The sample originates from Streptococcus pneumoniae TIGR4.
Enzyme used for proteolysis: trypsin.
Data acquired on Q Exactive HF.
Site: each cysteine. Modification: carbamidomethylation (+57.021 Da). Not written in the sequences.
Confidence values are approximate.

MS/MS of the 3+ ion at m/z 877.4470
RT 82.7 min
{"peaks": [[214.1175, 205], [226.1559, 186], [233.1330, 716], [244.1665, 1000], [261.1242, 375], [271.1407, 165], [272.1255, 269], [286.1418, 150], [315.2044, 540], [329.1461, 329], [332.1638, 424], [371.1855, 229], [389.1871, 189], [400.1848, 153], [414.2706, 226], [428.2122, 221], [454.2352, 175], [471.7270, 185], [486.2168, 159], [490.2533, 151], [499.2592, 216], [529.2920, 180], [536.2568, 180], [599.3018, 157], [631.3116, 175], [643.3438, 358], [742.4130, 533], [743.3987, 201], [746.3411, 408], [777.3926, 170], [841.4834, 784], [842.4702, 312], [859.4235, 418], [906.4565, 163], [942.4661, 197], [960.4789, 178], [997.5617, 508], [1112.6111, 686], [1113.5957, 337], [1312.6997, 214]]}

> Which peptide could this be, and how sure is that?
M[Oxidation]IAGLEDITEGTASIDGVVVNDVAPK
Conf.: almost certain

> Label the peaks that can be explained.
244.1665: y2 | 315.2044: y3 | 414.2706: y4 | 529.2920: y5 | 643.3438: y6 | 742.4130: y7 | 841.4834: y8 | 997.5617: y10 | 1112.6111: y11 | 1312.6997: y13 | 261.1242: b2 | 332.1638: b3 | 389.1871: b4 | 631.3116: b6 | 746.3411: b7 | 859.4235: b8 | 960.4789: b9 | 226.1559: y2-18 | 942.4661: b9-18 | 233.1330: a2 | 214.1175: internal-VN | 272.1255: internal-DGV | 286.1418: internal-IDG | 329.1461: internal-VND | 400.1848: internal-NDVA | 428.2122: internal-VVND

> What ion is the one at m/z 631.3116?
The peak at m/z 631.3116 comes from b6, that is, the first 6 residues (MIAGLE), charge 1+.

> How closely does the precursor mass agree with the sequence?
Compared with the calculated m/z (877.4458), the error amounts to +1.3 ppm.